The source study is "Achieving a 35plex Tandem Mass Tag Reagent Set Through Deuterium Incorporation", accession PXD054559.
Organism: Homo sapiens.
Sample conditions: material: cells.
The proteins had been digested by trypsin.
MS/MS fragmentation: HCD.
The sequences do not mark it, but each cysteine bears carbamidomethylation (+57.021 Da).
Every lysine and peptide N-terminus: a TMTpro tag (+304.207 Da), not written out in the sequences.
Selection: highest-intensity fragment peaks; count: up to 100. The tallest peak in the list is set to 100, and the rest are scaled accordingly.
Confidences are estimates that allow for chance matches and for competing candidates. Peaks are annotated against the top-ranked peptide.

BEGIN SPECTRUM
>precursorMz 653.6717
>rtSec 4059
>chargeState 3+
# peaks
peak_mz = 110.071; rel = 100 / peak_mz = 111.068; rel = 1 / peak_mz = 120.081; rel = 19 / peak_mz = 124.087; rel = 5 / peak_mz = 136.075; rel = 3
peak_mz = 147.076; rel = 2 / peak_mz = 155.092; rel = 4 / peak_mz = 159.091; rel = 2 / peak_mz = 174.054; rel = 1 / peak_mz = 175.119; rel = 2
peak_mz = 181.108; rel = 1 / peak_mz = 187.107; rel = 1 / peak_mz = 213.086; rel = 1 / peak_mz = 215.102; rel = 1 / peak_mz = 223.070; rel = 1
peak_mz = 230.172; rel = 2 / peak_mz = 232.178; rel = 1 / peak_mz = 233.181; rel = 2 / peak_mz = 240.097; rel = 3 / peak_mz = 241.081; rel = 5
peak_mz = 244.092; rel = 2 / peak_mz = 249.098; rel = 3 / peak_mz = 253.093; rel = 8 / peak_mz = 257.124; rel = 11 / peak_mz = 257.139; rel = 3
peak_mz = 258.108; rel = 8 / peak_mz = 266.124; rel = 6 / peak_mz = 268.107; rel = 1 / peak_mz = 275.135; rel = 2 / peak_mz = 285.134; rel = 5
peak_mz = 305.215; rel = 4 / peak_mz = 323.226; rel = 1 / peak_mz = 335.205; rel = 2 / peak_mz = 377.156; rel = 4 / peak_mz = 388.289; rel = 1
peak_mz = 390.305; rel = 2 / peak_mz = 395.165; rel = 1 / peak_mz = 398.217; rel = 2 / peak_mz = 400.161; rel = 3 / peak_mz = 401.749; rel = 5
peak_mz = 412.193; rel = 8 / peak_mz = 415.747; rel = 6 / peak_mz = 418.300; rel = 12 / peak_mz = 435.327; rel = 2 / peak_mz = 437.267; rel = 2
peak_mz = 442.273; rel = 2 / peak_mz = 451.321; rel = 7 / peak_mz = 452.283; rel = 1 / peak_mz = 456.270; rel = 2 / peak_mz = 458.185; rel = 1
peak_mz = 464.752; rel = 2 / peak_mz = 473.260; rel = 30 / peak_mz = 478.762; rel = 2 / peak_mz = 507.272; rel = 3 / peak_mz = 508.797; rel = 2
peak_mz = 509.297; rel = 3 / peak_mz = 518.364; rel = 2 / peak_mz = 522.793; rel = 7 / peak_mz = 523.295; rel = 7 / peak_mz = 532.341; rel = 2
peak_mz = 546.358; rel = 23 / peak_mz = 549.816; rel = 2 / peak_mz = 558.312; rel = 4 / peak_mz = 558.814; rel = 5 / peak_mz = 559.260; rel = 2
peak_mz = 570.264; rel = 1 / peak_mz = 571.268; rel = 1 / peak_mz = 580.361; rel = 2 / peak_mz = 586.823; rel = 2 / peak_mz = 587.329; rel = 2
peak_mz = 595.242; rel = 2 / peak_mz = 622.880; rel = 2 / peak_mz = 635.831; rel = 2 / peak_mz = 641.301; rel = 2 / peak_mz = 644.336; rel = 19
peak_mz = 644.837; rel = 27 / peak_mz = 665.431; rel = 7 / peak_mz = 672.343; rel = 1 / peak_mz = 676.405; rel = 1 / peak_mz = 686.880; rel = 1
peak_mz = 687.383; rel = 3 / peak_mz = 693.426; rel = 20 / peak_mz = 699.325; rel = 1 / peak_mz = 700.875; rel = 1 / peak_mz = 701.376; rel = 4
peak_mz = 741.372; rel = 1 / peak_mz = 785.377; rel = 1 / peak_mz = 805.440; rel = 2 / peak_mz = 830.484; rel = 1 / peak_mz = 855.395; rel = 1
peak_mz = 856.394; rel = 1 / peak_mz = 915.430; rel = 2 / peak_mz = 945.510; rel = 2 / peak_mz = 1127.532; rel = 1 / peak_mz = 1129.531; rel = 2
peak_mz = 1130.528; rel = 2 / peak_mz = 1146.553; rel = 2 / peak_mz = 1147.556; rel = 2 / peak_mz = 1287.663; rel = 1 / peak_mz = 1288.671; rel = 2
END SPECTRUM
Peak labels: 110.071 imm. H | 120.081 imm. F | 147.076 y1 | 187.107 int. DV-CO | 215.102 int. DV | 244.092 int. AGD | 253.093 int. HD | 257.124 y2-H2O | 257.139 int. FH-CO | 258.108 y2-NH3 | 266.124 int. HQ | 275.135 y2 | 285.134 int. FH | 305.215 cleaved tag | 390.305 a1 | 395.165 y3-NH3 | 398.217 int. IFH | 400.161 int. FHD | 412.193 y3 | 415.747 b4²⁺ | 418.300 b1 | 473.260 b5²⁺ | 518.364 a2 | 522.793 b6²⁺ | 523.295 b6²⁺ M+1 | 546.358 b2 | 558.312 b7²⁺ | 558.814 b7²⁺ M+1 | 559.260 y4 | 586.823 b8²⁺ | 587.329 b8²⁺ M+1 | 644.336 b9²⁺ | 644.837 b9²⁺ M+1 | 665.431 a3 | 672.343 y5 | 676.405 b3-NH3 | 693.426 b3 | 700.875 b10²⁺ | 830.484 b4 | 915.430 y8 | 945.510 b5 | 1129.531 y10 | 1130.528 y10 M+1 | 1287.663 b9
Potential peptides:
1. LQFHDVAGDIFHQQ | very strong
Mods: only the fixed ones | Molecular formula: C83[13C]7H132N22[15N]2O25 | Calculated monoisotopic mass: 1957.9971 Da | Precursor error: -2.0 ppm | Explained intensity: 76% | Cleavages seen: 13 of 13 | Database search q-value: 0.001 | Protein: Glucose-6-phosphate 1-dehydrogenase (G6PD, P11413) | Neutral mass: 1957.993 Da | Specificity: one end was not made by the enzyme